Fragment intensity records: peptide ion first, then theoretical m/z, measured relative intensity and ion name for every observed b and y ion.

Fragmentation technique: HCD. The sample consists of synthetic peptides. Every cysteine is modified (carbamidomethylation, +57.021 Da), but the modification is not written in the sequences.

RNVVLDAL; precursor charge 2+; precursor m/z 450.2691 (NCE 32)
132.102,0.290 "y1+";
203.139,0.120 "y2+";
235.148,0.020 "b4++";
271.151,0.020 "b2+";
318.166,0.010 "y3+";
370.220,0.140 "b3+";
469.288,0.300 "b4+";
582.372,0.140 "b5+";
697.399,1.000 "b6+";
768.436,0.250 "b7+"

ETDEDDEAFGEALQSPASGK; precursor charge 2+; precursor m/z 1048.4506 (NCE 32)
147.113,0.030 "y1+";
204.134,0.110 "y2+";
291.166,0.260 "y3+";
346.124,0.100 "b3+";
362.203,0.040 "y4+";
459.256,1.000 "y5+";
546.288,0.730 "y6+";
590.194,0.040 "b5+";
674.347,0.240 "y7+";
705.221,0.080 "b6+";
787.431,0.230 "y8+";
834.264,0.090 "b7+";
858.468,0.310 "y9+";
905.301,0.090 "b8+";
987.511,0.100 "y10+";
1044.532,0.680 "y11+";
1191.600,0.330 "y12+";
1262.638,0.200 "y13+";
1391.680,0.030 "y14+";
1506.707,0.030 "y15+"

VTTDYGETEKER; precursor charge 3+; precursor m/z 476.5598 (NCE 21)
201.123,0.160 "b2+";
424.709,0.020 "y7++";
506.241,0.110 "y8++";
563.754,0.100 "y9++";
614.278,1.000 "y10++";
664.802,0.500 "y11++";
848.411,0.010 "y7+"

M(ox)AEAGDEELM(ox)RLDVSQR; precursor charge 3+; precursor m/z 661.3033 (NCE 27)
175.119,0.020 "y1+";
219.080,0.460 "b2+";
348.122,0.310 "b3+";
390.210,0.020 "y3+";
419.159,0.080 "b4+";
437.249,0.020 "y7++";
489.278,0.110 "y4+";
510.766,0.030 "y8++";
567.308,0.070 "y9++";
604.305,0.030 "y5+";
631.830,0.070 "y10++";
696.351,0.180 "y11++";
717.389,0.020 "y6+";
753.865,0.130 "y12++";
782.375,0.740 "y13++";
817.894,1.000 "y14++";
882.415,0.830 "y15++";
917.934,0.230 "y16++"

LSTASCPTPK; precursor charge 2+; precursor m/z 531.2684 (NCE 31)
147.113,0.030 "y1+";
201.123,0.330 "b2+";
244.166,0.380 "y2+";
302.171,0.020 "b3+";
345.168,0.030 "y6++";
345.213,0.040 "y3+";
380.687,0.030 "y7++";
431.210,0.050 "y8++";
442.266,0.320 "y4+";
602.297,0.210 "y5+";
689.329,0.920 "y6+";
760.366,0.700 "y7+";
861.413,1.000 "y8+";
948.445,0.730 "y9+"

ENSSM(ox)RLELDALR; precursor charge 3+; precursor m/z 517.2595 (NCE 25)
175.119,0.040 "y1+";
237.637,0.010 "y4++";
244.093,0.060 "b2+";
288.203,0.050 "y2+";
294.179,0.100 "y5++";
359.240,0.200 "y3+";
474.267,0.500 "y4+";
482.214,0.020 "b8++";
493.293,0.260 "y8++";
566.811,0.320 "y9++";
587.351,0.590 "y5+";
610.327,0.480 "y10++";
653.843,1.000 "y11++";
710.864,0.120 "y12++";
716.394,0.280 "y6+";
829.478,0.030 "y7+"

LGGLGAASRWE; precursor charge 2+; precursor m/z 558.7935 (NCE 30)
148.060,0.010 "y1+";
171.113,0.150 "b2+";
228.134,0.450 "b3+";
334.140,0.030 "y2+";
341.218,0.060 "b4+";
398.240,0.020 "b5+";
445.230,0.020 "y8++";
469.277,0.020 "b6+";
490.241,0.040 "y3+";
502.251,0.020 "y10++";
540.314,0.010 "b7+";
577.273,0.170 "y4+";
627.346,0.010 "b8+";
648.310,0.340 "y5+";
719.347,0.230 "y6+";
776.369,1.000 "y7+";
783.447,0.040 "b9+";
889.453,0.060 "y8+";
946.474,0.100 "y9+";
1003.496,0.180 "y10+"

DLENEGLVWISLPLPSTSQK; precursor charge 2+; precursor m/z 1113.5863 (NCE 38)
147.113,0.020 "y1+";
229.118,0.080 "b2+";
275.171,0.030 "y2+";
358.161,0.060 "b3+";
362.203,0.090 "y3+";
463.251,0.100 "y4+";
472.204,0.030 "b4+";
550.283,0.050 "y5+";
601.246,0.060 "b5+";
647.336,1.000 "y6+";
658.268,0.050 "b6+";
760.420,0.050 "y7+";
771.352,0.040 "b7+";
857.473,0.460 "y8+";
870.420,0.020 "b8+";
970.557,0.070 "y9+";
1056.500,0.010 "b9+";
1057.589,0.120 "y10+";
1170.673,0.050 "y11+";
1356.752,0.050 "y12+";
1455.821,0.010 "y13+"

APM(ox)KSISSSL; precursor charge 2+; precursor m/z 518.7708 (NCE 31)
132.102,0.380 "y1+";
169.097,0.100 "b2+";
219.134,0.660 "y2+";
306.166,0.070 "y3+";
316.133,0.020 "b3+";
366.191,0.030 "b7++";
393.198,0.040 "y4+";
409.707,0.030 "b8++";
444.228,0.160 "b4+";
453.223,0.050 "b9++";
483.252,1.000 "y9++";
506.282,0.010 "y5+";
531.260,0.070 "b5+";
593.314,0.010 "y6+";
644.344,0.090 "b6+";
721.409,0.090 "y7+";
731.376,0.140 "b7+";
818.408,0.140 "b8+";
868.444,0.180 "y8+";
905.440,0.110 "b9+";
965.497,0.030 "y9+"